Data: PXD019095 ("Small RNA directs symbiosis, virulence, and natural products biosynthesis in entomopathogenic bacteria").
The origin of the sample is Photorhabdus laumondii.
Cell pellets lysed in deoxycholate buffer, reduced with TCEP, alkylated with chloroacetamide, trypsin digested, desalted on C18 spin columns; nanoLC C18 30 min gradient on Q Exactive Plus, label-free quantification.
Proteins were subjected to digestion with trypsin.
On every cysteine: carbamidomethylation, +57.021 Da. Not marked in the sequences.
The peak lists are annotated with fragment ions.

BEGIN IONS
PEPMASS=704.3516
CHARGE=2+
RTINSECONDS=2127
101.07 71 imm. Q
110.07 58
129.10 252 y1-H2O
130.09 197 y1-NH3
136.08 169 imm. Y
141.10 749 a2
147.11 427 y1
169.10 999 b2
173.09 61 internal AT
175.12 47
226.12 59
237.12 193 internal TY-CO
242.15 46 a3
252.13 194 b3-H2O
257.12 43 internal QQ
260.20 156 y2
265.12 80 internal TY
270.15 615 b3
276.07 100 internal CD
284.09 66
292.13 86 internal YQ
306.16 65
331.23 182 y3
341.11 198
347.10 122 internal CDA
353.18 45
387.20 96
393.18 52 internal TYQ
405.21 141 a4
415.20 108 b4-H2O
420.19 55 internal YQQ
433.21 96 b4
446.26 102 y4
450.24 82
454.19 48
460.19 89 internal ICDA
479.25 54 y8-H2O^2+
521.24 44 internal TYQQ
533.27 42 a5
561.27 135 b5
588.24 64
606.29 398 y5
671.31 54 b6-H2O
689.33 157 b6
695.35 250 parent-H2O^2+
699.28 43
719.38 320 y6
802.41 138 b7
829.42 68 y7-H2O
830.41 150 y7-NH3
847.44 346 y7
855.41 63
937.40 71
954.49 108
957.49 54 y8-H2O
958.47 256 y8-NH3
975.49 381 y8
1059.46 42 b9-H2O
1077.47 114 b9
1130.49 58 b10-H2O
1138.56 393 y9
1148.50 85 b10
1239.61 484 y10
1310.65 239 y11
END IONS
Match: PATYQQICDAIK (confidence 99%)
PTMs: only the fixed ones | Theoretical neutral mass: 1406.6864 Da | Share of listed intensity explained: 90% | Cleavages seen: 11 of 11 | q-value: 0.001 | Taxon: Photorhabdus laumondii | Residues the ladder does not order: none